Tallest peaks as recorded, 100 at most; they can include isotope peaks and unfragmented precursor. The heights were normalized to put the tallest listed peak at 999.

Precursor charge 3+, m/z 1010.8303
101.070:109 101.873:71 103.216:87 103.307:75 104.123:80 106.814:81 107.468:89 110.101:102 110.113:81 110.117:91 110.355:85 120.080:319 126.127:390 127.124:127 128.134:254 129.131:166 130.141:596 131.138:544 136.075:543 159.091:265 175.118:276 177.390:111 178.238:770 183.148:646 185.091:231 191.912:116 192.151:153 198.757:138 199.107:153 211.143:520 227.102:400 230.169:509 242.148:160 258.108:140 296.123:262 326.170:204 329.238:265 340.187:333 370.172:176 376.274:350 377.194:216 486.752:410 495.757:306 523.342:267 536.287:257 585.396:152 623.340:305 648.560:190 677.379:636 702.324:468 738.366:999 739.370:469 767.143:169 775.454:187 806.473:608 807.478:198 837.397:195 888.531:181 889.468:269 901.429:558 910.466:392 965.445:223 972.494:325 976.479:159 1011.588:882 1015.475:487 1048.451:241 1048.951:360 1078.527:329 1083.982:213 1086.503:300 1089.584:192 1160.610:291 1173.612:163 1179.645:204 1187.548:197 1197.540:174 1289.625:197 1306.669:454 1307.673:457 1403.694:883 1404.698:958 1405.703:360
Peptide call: [TMT6plex]-VYMDYNATTPLEPEVIQVMTEAMR
Reliability: 0.99
Not ruled out: none found
Calculated monoisotopic mass: 3029.4751 Da | Intensity explained: 47% | Bond coverage: 14 of 23 | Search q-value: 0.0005 | Order not fixed by the main ion series: Y2-M3, T9-E12, E14-V15, V18-E21, A22-M23
What each peak is:
- Q immonium, 101.070
- tag reporter, 126.127
- tag reporter, 127.124
- tag reporter, 128.134
- tag reporter, 129.131
- tag reporter, 130.141
- tag reporter, 131.138
- Y immonium, 136.075
- y1, 175.118
- whole tag, 230.169
- internal PEV, 326.170
- b1, 329.238
- internal PLE, 340.187
- y3, 377.194
- b3, 623.340
- b4, 738.366
- b4 M+1, 739.370
- y7, 837.397
- b5, 901.429
- y8, 965.445
- b6, 1015.475
- y9, 1078.527
- b7, 1086.503
- b8, 1187.548
- y11-NH3, 1289.625
- y11, 1306.669
- y11 M+1, 1307.673
- y12, 1403.694
- y12 M+1, 1404.698
- y12 M+2, 1405.703

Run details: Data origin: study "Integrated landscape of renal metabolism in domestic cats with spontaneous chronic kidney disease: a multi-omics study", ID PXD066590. Taxonomy: Felis catus. Tissue bead-beaten in RIPA, spiked with beta-lactoglobulin, reduced, alkylated, acetone precipitated, trypsin/Lys-C digested, TMT 6-plex labelled, pooled, RP and SCX cleaned; nanoLC-MS/MS on Orbitrap Fusion Lumos, three injections per TMT set. Recorded for this sample: material: kidney cortex. Protease: trypsin. The instrument used was Orbitrap Fusion Lumos.